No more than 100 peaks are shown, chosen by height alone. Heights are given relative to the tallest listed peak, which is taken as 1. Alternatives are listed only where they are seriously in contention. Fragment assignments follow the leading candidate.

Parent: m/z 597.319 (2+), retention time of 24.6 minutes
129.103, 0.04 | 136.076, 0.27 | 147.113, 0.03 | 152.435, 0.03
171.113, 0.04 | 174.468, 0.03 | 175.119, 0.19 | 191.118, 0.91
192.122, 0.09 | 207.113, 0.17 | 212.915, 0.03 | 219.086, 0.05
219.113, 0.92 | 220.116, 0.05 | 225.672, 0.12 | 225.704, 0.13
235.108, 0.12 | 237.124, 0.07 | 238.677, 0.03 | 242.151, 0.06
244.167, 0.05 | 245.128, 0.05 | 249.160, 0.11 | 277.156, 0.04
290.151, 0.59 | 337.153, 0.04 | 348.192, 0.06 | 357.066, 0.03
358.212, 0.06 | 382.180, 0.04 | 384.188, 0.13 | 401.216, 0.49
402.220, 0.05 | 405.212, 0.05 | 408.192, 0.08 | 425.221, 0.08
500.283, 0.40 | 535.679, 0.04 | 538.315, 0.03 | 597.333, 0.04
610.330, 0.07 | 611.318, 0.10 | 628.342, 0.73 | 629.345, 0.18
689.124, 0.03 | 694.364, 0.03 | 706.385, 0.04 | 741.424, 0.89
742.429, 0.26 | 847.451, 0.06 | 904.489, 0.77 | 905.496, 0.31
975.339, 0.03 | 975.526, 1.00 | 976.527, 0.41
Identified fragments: 175.119 y(1), 401.216 y(3), 500.283 y(4), 628.342 y(5), 741.424 y(6), 904.489 y(7), 975.526 y(8), 219.113 b(2), 290.151 b(3), 384.188 y(3)-NH3, 610.330 y(5)-H2O, 611.318 y(5)-NH3, 191.118 a(2), 207.113 internal AY-CO, 235.108 internal AY, 242.151 internal LQ, 249.160 internal YL-CO, 277.156 internal YL, 348.192 internal AYL, 405.212 internal YLQ, 136.076 imm Y, 192.122 a(2) 13C, 220.116 b(2) 13C, 402.220 y(3) 13C, 629.345 y(5) 13C, 742.429 y(6) 13C, 905.496 y(7) 13C, 976.527 y(8) 13C
Candidate sequences:
- AFAYLQVPER	99%
Mods: none | Elemental formula: C56H84N14O15 | Theoretical neutral mass: 1192.6241 Da | Cleavages seen: 7 of 9 | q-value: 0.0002 | Protein: Basement membrane-specific heparan sulfate proteoglycan core protein (Hspg2, Q05793) | Neutral mass: 1192.623 Da

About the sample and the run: The sample material stems from Mus musculus. Sample conditions: strain: C2C12A2 myoblast subclone; material: small extracellular vesicles (exosomes) from culture supernatant; extract: ultracentrifugation exosome pellet, SDS-PAGE in-gel trypsin digest. Enzyme: trypsin. Fragmentation by HCD; spectra measured on Orbitrap Exploris 240.